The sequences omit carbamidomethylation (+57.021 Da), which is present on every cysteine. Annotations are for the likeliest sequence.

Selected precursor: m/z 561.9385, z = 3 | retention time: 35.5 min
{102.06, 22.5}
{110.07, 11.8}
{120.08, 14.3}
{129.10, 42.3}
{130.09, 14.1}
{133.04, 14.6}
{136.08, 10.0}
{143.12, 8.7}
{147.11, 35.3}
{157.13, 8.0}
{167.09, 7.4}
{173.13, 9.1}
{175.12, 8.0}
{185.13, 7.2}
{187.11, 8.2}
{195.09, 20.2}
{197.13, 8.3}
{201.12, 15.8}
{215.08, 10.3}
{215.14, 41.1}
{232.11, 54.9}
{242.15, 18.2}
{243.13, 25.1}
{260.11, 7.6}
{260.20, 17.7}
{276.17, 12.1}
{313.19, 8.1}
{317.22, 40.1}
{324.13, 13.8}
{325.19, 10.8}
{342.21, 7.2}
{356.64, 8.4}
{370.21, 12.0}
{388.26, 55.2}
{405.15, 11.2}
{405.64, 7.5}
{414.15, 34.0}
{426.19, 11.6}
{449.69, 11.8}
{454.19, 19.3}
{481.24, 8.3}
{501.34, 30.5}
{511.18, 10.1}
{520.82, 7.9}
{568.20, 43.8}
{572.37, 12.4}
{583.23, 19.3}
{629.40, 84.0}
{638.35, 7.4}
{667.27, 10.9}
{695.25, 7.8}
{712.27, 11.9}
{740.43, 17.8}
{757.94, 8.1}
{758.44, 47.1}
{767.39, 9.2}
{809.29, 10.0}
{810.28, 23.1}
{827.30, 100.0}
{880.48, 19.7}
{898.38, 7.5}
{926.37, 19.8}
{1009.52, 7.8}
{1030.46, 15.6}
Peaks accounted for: {"y1": 147.11, "y2": 260.20, "y3": 317.22, "y4": 388.26, "y5": 501.34, "y6": 572.37, "y7": 629.40, "y8": 758.44, "b2": 260.11, "b4": 454.19, "b5": 583.23, "b6": 712.27, "b6++": 356.64, "b7": 827.30, "b7++": 414.15, "b8": 926.37, "y1-H2O": 129.10, "y1-NH3": 130.09, "y8-H2O": 740.43, "b7-H2O": 809.29, "b7-H2O++": 405.15, "a1": 133.04, "a2": 232.11, "a4": 426.19, "a8": 898.38, "internal-AL-CO": 157.13, "internal-GH-CO": 167.09, "internal-AL": 185.13, "internal-GH": 195.09, "internal-GAL": 242.15, "internal-GALA": 313.19, "internal-GHE": 324.13, "internal-HEED": 511.18, "E immonium": 102.06, "H immonium": 110.07}
Putative IDs:
#1 CVGHEEDVEGALAGLK | almost certain
PTMs: only the fixed ones | Bonds covered: 13 of 15 | Order not fixed by the main ion series: C1-V2, G3-H4

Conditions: The sample: run type: standard. Fragmentation technique: HCD. No biological sample was used; the peptides were synthesised.